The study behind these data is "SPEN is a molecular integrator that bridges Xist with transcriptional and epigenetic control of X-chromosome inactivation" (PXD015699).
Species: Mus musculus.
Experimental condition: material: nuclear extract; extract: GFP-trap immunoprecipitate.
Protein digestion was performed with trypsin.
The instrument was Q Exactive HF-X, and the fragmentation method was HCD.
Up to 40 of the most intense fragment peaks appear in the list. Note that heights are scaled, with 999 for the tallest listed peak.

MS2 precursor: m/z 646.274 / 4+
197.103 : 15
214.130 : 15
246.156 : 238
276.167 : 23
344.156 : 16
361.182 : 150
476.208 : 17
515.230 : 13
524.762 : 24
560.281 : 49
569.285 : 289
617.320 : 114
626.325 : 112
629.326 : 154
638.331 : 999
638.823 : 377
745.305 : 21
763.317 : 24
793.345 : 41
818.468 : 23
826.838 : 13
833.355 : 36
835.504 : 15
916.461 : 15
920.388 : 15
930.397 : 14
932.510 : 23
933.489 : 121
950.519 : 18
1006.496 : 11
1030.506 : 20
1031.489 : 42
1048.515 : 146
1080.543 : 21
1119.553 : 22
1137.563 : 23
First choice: GTRGSQMDSHSSGSNYHDSWETR
Conf.: 90%
Molecular formula: C103H152N36O41S; Share of listed intensity explained: 6%; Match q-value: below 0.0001; Protein: Zinc finger CCCH domain-containing protein 13 (Zc3h13, E9Q784); Precursor neutral mass: 2581.067 Da
Peak identities: y6 (793.35); b8 (833.36); y13++ (763.32); y2 (276.17); b15++ (745.31); b9 (920.39); y7 (930.40); b16++ (826.84)